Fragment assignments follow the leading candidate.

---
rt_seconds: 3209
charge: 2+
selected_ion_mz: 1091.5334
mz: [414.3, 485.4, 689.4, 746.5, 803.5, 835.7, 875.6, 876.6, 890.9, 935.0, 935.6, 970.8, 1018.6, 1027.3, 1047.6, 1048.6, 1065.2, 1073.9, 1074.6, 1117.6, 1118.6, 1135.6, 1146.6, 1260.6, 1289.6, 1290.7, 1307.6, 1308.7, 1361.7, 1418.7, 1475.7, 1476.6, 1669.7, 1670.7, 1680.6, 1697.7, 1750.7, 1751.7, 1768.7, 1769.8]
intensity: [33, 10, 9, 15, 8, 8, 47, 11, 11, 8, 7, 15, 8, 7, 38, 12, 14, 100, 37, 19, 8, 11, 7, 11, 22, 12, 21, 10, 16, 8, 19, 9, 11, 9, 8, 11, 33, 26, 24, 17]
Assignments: y_4 (414.3); y_5 (485.4); y_7 or b_7-H2O (689.4); y_8 (746.5); b_8-H2O (803.5); y_17²⁺ (835.7); y_9 (875.6); y_9 isotope (876.6); y_19²⁺ (935.0); y_20²⁺ (970.8); y_21²⁺ (1027.3); y_11 (1047.6); y_11 isotope (1048.6); b_11-H2O (1117.6); b_11 (1135.6); y_12 (1146.6); y_13 (1260.6); b_13-H2O (1289.6); b_13 (1307.6); b_13 isotope (1308.7); y_14 (1361.7); b_14-H2O (1418.7); y_15 or b_15-H2O (1475.7); y_17 (1669.7); y_17 isotope (1670.7); b_17-NH3 (1680.6); b_17 (1697.7); b_18-H2O (1750.7); b_18-H2O isotope (1751.7); b_18 (1768.7); b_18 isotope (1769.8)
Leading candidate: ELAAQGHNTNVGDEGGFAPGLK (0.99)
Modified residues: none
Molecular formula: C93H144N28O33
Bonds covered: 12 of 21
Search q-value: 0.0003
Source protein: Enolase (eno, B5ZNA1)
Species: Rhizobium leguminosarum
Precursor neutral mass: 2181.052 Da
Order not shown by the fragments: A4-Q5, G6-N8, G12-D13, G15-F17, P19-K22

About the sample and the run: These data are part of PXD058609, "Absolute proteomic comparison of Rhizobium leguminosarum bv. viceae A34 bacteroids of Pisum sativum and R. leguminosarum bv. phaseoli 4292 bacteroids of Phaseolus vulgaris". Bacteroids purified from nodules, proteins acetone-precipitated, reduced, alkylated, digested with trypsin/Lys-C, spiked with Hi3 Phos B standard; nanoACQUITY UPLC 100 min gradient, LTQ-Orbitrap. Sample conditions: material: root nodule bacteroids. Protease: trypsin. Mass spectrometer: LTQ Orbitrap. Fragmentation method: CID. Low-resolution MS/MS; allow 0.5 m/z on fragment masses.